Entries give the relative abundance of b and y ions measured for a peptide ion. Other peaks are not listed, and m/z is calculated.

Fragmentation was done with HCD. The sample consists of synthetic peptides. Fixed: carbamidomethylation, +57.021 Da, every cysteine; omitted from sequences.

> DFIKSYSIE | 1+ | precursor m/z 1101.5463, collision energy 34
148.060|1 [y(1)]
261.145|5 [y(2)]
263.103|100 [b(2)]
376.187|31 [b(3)]
504.282|9 [b(4)]
511.240|2 [y(4)]
591.314|39 [b(5)]
726.367|31 [y(6)]
754.377|8 [b(6)]
839.451|4 [y(7)]
841.409|7 [b(7)]
954.493|3 [b(8)]

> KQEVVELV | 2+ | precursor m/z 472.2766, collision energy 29
118.086|46 [y(1)]
231.170|33 [y(2)]
257.161|2 [b(2)]
292.674|3 [b(5)^2]
357.195|6 [b(6)^2]
360.213|2 [y(3)]
386.203|4 [b(3)]
485.272|17 [b(4)]
584.340|28 [b(5)]
713.383|100 [b(6)]
826.467|45 [b(7)]

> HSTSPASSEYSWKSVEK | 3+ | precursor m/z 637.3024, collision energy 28
147.113|49 [y(1)]
225.098|65 [b(2)]
255.619|11 [b(5)^2]
276.155|28 [y(2)]
291.138|13 [b(6)^2]
326.146|5 [b(3)]
334.654|15 [b(7)^2]
375.224|4 [y(3)]
388.719|11 [y(6)^2]
413.178|34 [b(4)]
432.235|32 [y(7)^2]
442.691|11 [b(9)^2]
462.256|52 [y(4)]
513.766|59 [y(8)^2]
524.223|5 [b(10)^2]
567.739|9 [b(11)^2]
578.288|10 [y(9)^2]
581.268|48 [b(6)]
590.351|43 [y(5)]
621.804|30 [y(10)^2]
665.320|23 [y(11)^2]
668.300|36 [b(7)]
749.365|90 [y(13)^2]
755.332|22 [b(8)]
768.342|5 [b(14)^2]
776.430|51 [y(6)]
792.881|33 [y(14)^2]
817.876|13 [b(15)^2]
843.404|65 [y(15)^2]
863.462|100 [y(7)]
882.397|25 [b(16)^2]
884.374|87 [b(9)]
886.921|99 [y(16)^2]
1026.526|79 [y(8)]
1047.438|17 [b(10)]
1134.470|15 [b(11)]
1155.568|22 [y(9)]
1242.600|16 [y(10)]
1320.549|10 [b(12)]
1329.632|11 [y(11)]
1400.669|3 [y(12)]

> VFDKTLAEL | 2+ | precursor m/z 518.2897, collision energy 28
132.102|75 [y(1)]
247.144|30 [b(2)]
261.145|9 [y(2)]
332.182|3 [y(3)]
362.171|6 [b(3)]
388.221|3 [b(7)^2]
490.266|5 [b(4)]
546.313|4 [y(5)]
591.314|5 [b(5)]
674.408|10 [y(6)]
704.398|16 [b(6)]
775.435|45 [b(7)]
789.435|100 [y(7)]
904.477|45 [b(8)]
936.504|57 [y(8)]

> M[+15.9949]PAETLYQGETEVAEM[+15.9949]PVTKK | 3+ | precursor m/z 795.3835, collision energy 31
147.113|18 [y(1)]
245.095|42 [b(2)]
275.208|18 [y(2)]
316.133|27 [b(3)]
360.210|3 [y(6)^2]
376.255|42 [y(3)]
445.175|27 [b(4)]
460.250|14 [y(8)^2]
475.324|4 [y(4)]
509.784|13 [y(9)^2]
546.223|18 [b(5)]
572.377|100 [y(5)]
574.305|7 [y(10)^2]
624.829|10 [y(11)^2]
659.307|72 [b(6)]
689.350|4 [y(12)^2]
717.861|8 [y(13)^2]
719.412|39 [y(6)]
781.890|7 [y(14)^2]
822.370|48 [b(7)]
848.455|39 [y(7)]
863.422|17 [y(15)^2]
919.492|100 [y(8)]
919.964|10 [y(16)^2]
950.429|39 [b(8)]
970.488|11 [y(17)^2]
1007.450|18 [b(9)]
1018.560|51 [y(9)]
1035.009|4 [y(18)^2]
1070.528|6 [y(19)^2]
1119.519|8 [b(20)^2]
1136.493|15 [b(10)]
1147.603|25 [y(10)]
1248.650|30 [y(11)]
1366.583|4 [b(12)]
1377.693|7 [y(12)]
1434.714|24 [y(13)]
1562.773|6 [y(14)]